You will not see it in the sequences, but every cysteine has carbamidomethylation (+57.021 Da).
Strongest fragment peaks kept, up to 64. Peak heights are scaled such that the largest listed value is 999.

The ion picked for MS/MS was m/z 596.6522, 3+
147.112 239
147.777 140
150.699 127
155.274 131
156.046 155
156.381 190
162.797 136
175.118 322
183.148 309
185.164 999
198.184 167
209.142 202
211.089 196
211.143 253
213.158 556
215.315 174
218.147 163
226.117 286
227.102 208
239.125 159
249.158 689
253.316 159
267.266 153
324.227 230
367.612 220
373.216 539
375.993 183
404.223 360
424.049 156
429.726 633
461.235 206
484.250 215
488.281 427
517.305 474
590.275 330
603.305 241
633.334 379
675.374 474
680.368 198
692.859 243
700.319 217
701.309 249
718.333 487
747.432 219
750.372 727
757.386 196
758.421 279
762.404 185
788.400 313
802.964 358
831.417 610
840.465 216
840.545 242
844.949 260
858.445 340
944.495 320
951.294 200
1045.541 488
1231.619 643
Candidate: VLDTKWTLLQEQGT(+27.99)K
Confidence: good
Other possibilities: none
PTMs: formylation on T14
Monoisotopic mass: 1786.9465 Da
Matched intensity: 34%
Cleavages seen: 11 of 14
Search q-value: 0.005
Precursor neutral mass: 1786.935 Da
Matched peaks:
ion	m/z
a2	185.164
y10	1231.619
y7	831.417
b2	213.158
y9	1045.541
y6	718.333
y5	590.275
y8	944.495
y13++	788.400
y14++	844.949
y6-NH3	701.309
y1	147.112
y6-H2O	700.319
y4	461.235
y11++	680.368

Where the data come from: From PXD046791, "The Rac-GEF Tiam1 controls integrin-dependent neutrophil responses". Sample from Mus musculus. Enzyme: trypsin. Spectra were acquired by HCD fragmentation; the instrument was Orbitrap Fusion Lumos.